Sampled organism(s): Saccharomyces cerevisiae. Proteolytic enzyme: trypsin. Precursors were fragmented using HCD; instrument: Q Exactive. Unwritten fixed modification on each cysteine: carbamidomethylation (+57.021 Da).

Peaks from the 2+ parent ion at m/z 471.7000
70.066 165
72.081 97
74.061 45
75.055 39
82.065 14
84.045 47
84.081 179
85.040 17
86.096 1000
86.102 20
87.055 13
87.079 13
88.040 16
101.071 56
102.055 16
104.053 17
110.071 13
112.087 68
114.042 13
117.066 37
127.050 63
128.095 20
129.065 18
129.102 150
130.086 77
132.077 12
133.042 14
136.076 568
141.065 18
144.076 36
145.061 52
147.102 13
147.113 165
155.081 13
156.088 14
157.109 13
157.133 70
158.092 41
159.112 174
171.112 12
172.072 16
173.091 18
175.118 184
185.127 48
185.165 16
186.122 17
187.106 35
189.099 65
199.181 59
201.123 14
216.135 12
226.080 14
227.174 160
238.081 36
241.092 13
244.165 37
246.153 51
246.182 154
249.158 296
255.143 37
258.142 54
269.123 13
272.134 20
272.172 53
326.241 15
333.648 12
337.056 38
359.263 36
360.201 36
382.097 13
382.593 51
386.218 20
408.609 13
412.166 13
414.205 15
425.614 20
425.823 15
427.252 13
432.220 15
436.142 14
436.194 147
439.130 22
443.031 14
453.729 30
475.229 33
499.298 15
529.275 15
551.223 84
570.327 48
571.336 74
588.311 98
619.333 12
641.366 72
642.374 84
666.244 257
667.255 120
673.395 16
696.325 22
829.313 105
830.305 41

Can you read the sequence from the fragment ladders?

Since the precursor at m/z 471.7000 has charge 2+, its neutral mass is 941.385 Da.

For the y series, read from the C-terminus and start from water plus a proton (19.018):
y1 175.118: +156.100 = R
y3 436.194: +261.076 = a gap (could be C(+57.02) + T, or M(+15.99) + N, in either order)
y4 551.223: +115.029 = D
y5 666.244: +115.021 = D
y6 829.313: +163.069 = Y
Whole peptide (MH+) minus the last y ion: 113.08 = L/I

The steps fix LYDD[gap 261.076]R, where a mass stands for residues that they leave open. Leu and Ile weigh the same, so both are written L.

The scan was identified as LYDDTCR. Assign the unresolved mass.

Gap 261.076 -> TC[+57.0215] (261.078)
The peptide's calculated mass is 941.391 Da.

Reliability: 95%
Marked peaks:
ion	m/z
immonium T	74.06
immonium L/I	86.10
immonium D	88.04
immonium R-NH3	112.09
immonium C(cam)	133.04
immonium Y	136.08
y1-H2O	157.11
y1-NH3	158.09
y1	175.12
a2	249.16
y3	436.19
y4	551.22
y5	666.24
y6	829.31